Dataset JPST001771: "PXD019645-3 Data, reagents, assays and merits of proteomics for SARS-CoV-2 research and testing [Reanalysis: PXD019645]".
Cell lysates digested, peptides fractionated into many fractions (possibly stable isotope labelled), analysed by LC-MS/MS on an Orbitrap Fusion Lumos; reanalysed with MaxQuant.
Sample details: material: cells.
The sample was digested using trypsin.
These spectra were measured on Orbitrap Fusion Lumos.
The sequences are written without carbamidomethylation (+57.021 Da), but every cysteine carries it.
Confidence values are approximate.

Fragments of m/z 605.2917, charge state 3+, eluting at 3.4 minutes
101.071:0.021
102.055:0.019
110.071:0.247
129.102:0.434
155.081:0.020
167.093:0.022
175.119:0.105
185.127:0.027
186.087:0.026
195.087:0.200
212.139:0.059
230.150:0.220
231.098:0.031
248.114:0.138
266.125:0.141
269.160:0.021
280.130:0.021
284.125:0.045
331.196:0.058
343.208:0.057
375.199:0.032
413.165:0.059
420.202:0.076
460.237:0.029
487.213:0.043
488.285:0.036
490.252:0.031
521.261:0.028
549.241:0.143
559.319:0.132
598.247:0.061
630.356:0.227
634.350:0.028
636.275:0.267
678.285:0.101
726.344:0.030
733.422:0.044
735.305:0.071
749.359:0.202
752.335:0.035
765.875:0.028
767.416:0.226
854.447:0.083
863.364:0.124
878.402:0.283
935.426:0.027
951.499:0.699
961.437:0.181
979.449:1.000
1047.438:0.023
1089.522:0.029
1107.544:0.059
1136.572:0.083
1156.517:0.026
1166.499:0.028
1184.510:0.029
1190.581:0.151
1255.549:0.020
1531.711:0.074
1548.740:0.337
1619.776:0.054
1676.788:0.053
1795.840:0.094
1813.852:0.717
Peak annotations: imm Q 101.071, imm E 102.055, imm H 110.071, internal PG 155.081, a2 167.093, y1 175.119, internal AL 185.127, internal GQ 186.087, b2 195.087, b3-H2O 248.114, b3 266.125, internal PGE 284.125, y3 375.199, internal PGEE 413.165, b5 420.202, y4 488.285, b6 549.241, y5 559.319, internal PGEEGQ 598.247, y6 630.356, b7 678.285, y14^2 726.344, b8 735.305, y15-H2O^2 765.875, y7 767.416, y8 854.447, b9 863.364, y9 951.499, y11 1136.572, a12 1156.517, b12-H2O 1166.499, b12 1184.510, b13 1255.549, y15-NH3 1531.711, y15 1548.740, y16 1619.776, y17 1676.788, parent 1813.852
Assignment: HGAPGEEGQPSHAALAER
Conf.: near certain, 99%
Mods: none | Molecular formula: C75H116N26O27 | Monoisotopic mass: 1812.8503 Da | Precursor error: +1.6 ppm | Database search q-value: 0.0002